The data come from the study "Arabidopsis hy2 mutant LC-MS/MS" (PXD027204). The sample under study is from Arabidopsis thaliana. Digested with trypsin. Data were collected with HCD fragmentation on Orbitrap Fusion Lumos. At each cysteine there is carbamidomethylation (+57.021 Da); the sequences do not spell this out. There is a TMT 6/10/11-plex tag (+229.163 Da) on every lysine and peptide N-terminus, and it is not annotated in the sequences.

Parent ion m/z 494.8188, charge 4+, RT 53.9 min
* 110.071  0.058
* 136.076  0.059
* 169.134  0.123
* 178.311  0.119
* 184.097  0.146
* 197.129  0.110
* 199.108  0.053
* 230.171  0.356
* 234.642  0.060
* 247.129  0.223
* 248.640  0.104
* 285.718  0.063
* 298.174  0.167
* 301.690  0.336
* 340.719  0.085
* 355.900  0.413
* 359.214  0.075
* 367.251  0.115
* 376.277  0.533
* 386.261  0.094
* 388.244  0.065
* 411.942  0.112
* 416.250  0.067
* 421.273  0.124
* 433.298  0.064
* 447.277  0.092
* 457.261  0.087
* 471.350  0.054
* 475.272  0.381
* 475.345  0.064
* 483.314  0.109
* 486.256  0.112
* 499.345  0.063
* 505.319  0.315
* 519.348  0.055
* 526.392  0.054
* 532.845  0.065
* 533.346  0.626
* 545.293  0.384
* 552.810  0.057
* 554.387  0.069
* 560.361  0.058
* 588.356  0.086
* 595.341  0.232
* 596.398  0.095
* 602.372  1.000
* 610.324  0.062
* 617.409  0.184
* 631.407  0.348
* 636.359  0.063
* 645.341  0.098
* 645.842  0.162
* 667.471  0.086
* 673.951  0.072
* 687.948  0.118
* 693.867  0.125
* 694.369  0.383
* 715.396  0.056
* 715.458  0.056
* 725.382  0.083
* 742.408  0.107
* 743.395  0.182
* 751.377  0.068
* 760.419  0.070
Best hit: EHVIKPVIPEK - firm
Calculated mass: 1975.2439 Da | Share of listed intensity explained: 52% | Bonds covered: 8 of 10 | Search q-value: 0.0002 | Residues the ladder does not order: I4-K5, P6-V7
Labelled peaks: 110.071 = immonium H; 169.134 = int PV-CO; 197.129 = int PV; 230.171 = whole tag; 248.640 = b2^2; 298.174 = b3^2; 301.690 = y3^2; 355.900 = b5^3; 359.214 = b1; 376.277 = y1; 421.273 = b7^3; 471.350 = int IK; 505.319 = y2; 533.346 = b5^2; 554.387 = int KPV; 595.341 = b3; 602.372 = y3; 631.407 = b7^2; 667.471 = int VIKP; 687.948 = b8^2; 715.458 = y4